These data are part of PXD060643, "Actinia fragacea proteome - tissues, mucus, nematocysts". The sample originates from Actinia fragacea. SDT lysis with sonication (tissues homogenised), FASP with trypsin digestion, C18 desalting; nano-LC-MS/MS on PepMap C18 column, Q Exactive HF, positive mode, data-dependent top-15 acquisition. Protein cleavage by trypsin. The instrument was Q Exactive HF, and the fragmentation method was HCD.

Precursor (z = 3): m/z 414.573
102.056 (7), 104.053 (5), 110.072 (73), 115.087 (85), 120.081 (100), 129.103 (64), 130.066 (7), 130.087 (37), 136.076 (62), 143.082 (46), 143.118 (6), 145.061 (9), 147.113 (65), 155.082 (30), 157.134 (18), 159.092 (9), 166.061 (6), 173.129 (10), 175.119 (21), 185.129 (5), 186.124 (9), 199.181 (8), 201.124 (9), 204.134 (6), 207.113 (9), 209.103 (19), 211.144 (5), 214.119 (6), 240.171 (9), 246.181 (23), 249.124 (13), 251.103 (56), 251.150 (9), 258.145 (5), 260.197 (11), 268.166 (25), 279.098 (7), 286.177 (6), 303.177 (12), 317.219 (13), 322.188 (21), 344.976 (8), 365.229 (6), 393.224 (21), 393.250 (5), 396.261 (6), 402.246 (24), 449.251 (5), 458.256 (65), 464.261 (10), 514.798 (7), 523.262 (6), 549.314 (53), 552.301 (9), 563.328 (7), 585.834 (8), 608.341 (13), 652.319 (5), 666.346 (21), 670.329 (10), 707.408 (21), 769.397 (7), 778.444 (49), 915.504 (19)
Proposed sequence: AAAIHAVNTFVK 0.99
Chemical formula: C57H92N16O15
Share of listed intensity explained: 61%
Cleavages seen: 10 of 11
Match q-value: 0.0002
Neutral mass: 1240.697 Da
Identified fragments:
102.056 7 ?
104.053 5 ?
110.072 73 imm H
115.087 85 a2
120.081 100 imm F
129.103 64 y1-H2O
130.066 7 ?
130.087 37 y1-NH3
136.076 62 ?
143.082 46 b2
143.118 6 ?
145.061 9 ?
147.113 65 y1
155.082 30 ?
157.134 18 int. AI-CO
159.092 9 ?
166.061 6 ?
173.129 10 ?
175.119 21 ?
185.129 5 int. AI
186.124 9 a3
199.181 8 ?
201.124 9 ?
204.134 6 ?
207.113 9 ?
209.103 19 int. HA
211.144 5 ?
214.119 6 b3
240.171 9 ?
246.181 23 y2
249.124 13 int. TF
251.103 56 ?
251.150 9 int. IH
258.145 5 ?
260.197 11 ?
268.166 25 ?
279.098 7 ?
286.177 6 ?
303.177 12 ?
317.219 13 ?
322.188 21 int. AIH
344.976 8 ?
365.229 6 ?
393.224 21 int. AAIH
393.250 5 y3
396.261 6 ?
402.246 24 ?
449.251 5 y8-H2O²⁺
458.256 65 y8²⁺
464.261 10 b5
514.798 7 y9²⁺
523.262 6 ?
549.314 53 ?
552.301 9 ?
563.328 7 ?
585.834 8 y11²⁺
608.341 13 y5
652.319 5 ?
666.346 21 ?
670.329 10 ?
707.408 21 y6
769.397 7 ?
778.444 49 y7
915.504 19 y8